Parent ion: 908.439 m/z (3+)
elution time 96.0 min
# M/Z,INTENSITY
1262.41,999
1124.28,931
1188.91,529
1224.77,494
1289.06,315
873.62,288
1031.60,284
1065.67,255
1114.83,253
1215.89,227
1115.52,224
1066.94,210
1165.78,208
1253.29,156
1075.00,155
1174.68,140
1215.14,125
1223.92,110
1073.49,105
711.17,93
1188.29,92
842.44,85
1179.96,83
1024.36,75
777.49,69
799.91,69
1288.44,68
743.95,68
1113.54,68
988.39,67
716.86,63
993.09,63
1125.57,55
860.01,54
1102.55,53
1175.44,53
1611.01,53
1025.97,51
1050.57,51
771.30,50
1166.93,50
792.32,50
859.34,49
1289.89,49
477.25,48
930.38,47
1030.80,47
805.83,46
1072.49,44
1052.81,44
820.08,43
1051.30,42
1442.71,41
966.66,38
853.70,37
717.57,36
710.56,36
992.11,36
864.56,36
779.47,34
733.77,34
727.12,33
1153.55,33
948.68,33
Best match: TVFEDASDIPHADVIPHTTTVTVEE (0.99)
PTMs: none
Formula: C119H183N29O44
Share of listed intensity explained: 55%
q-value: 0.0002
Protein: Meiotically up-regulated protein C8C9.04 (SPAC8C9.04, O14273)
Location: 303-327
Explained peaks: y23 2+ = 1262.41, y21 2+ or b21 2+ = 1124.28, y22 2+ = 1188.91, b24 2+ = 1289.06, y16 2+ = 873.62, b20-H2O 2+ = 1065.67, y20 2+ = 1066.94, b22-H2O 2+ = 1165.78, y23-H2O 2+ = 1253.29, b20 2+ = 1075.00, b22 2+ = 1174.68, b23-H2O 2+ = 1215.14, b23 2+ = 1223.92, y22-H2O 2+ = 1179.96, y10 = 1113.54, b15 2+ = 805.83

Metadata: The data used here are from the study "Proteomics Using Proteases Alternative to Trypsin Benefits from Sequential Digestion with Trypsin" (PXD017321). Taxon: Schizosaccharomyces pombe OY26. Sample details: strain: oy26; material: whole cell lysate; extract: in-gel digest with GluC. Proteins were subjected to digestion with Glu-C. The measurements used LTQ Orbitrap Elite as the mass spectrometer and CID for fragmentation. Fragments were measured at unit resolution, so match them within 0.5 m/z.